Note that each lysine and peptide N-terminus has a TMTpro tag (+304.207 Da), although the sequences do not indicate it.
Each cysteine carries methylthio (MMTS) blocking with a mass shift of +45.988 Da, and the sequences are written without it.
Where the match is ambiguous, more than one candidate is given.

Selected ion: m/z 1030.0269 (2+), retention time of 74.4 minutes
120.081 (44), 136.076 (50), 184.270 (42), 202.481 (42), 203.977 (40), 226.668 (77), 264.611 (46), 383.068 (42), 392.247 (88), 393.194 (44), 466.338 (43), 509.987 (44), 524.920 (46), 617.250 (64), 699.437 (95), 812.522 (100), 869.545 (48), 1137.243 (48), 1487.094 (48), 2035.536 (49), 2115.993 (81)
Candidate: SPPLIGSESAYESFLSA [fairly confident]
Modified residues: only the fixed ones
Calculated mass: 2058.0482 Da
Precursor mass error: -4.3 ppm
Explained intensity: 36%
Cleavages seen: 4 of 16
Protein match: Microtubule-associated protein 1B (MAP1B, P46821)
Location: 1400-1416
Protein's organism: Homo sapiens
Neutral mass: 2058.039 Da
Residues the ladder does not order: P2-L4, S7-A17
Identified fragments: {"120.081": "imm(F)", "136.076": "imm(Y)", "392.247": "b1+", "699.437": "b4+", "812.522": "b5+", "869.545": "b6+"}

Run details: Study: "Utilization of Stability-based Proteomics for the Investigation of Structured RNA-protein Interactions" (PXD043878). The sample was prepared from Homo sapiens. LNCaP nuclear lysates treated with RNA ligands; SPROX, TPP or triple helix pulldown; iFASP digestion, TMT 16-plex labelling, offline C18 cleanup; LC-MS/MS on Orbitrap Exploris 480. Sample details: strain: LNCaP; material: nuclear lysate. The peptides result from digestion with trypsin. Acquisition details: instrument Orbitrap Exploris 480, fragmentation HCD.